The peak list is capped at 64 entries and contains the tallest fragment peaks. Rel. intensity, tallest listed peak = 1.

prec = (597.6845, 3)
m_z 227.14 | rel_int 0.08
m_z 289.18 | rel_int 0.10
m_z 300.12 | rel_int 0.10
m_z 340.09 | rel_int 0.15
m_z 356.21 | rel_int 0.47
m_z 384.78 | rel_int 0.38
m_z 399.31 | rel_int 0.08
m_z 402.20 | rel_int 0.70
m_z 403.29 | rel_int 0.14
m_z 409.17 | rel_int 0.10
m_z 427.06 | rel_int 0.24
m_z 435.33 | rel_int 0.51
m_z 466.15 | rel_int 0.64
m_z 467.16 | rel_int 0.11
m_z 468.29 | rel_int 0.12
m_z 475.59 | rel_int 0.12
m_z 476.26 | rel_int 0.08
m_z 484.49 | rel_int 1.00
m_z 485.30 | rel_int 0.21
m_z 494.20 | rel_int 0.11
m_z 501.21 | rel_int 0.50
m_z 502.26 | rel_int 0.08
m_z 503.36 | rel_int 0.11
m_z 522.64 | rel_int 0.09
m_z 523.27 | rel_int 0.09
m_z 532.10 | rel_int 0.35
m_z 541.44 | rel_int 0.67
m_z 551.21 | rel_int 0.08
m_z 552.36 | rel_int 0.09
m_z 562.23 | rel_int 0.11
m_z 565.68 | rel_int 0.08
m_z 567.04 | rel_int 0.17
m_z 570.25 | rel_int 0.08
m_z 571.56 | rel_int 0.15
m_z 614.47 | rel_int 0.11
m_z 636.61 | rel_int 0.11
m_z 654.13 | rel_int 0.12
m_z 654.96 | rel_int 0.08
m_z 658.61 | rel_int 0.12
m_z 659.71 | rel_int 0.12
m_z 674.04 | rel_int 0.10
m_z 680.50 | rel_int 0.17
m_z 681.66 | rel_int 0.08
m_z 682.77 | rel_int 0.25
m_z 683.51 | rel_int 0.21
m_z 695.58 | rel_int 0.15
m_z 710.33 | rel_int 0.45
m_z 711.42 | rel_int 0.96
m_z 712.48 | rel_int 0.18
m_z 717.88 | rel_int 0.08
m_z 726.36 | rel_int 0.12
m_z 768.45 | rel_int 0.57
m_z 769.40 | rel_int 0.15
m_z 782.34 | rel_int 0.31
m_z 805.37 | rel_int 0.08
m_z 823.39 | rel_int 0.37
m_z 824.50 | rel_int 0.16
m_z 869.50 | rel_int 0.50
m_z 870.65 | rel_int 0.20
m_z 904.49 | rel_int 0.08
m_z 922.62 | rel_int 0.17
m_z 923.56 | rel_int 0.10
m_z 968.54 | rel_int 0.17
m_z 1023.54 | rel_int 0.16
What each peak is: 289.18 (y2) | 402.20 (y3) | 501.21 (y4) | 614.47 (y5) | 711.42 (y6) | 356.21 (y6 2+) | 768.45 (y7) | 384.78 (y7 2+) | 869.50 (y8) | 435.33 (y8 2+) | 968.54 (y9) | 541.44 (y10 2+) | 726.36 (y14 2+) | 340.09 (b3) | 427.06 (b4) | 710.33 (b7) | 823.39 (b8) | 922.62 (b9) | 1023.54 (b10) | 695.58 (b14 2+) | 409.17 (b4-H2O) | 466.15 (b5-H2O) | 805.37 (b8-H2O) | 904.49 (b9-H2O) | 503.36 (b10-H2O 2+) | 403.29 (y3 iso1) | 502.26 (y4 iso1) | 712.48 (y6 iso1) | 769.40 (y7 iso1) | 824.50 (b8 iso1) | 870.65 (y8 iso1) | 923.56 (b9 iso1)
Leading candidate: [-17.0265]-QLDSGLLLVTGPLVINR
Match probability: 99%
Other candidates: nothing close
PTMs: cyclisation to pyroglutamate on the N-terminus
Molecular formula: C81H139N21O24
Precursor error: +0.8 ppm
Intensity explained: 65%
Cleavages seen: 11 of 16
Taxon: Mus musculus
Residues whose order the peaks leave open: Q1-D3, G5-L7, N16-R17

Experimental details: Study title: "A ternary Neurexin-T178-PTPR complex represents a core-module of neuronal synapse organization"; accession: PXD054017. Species listed for the study: Mus musculus and Rattus norvegicus. Experimental condition: material: brain membrane fraction; treatment: affinity purification with anti-GBRG2; method: Orbitrap Elite, CID top10. Digestion protease: trypsin. MS2 resolution: low (0.5 m/z tolerance).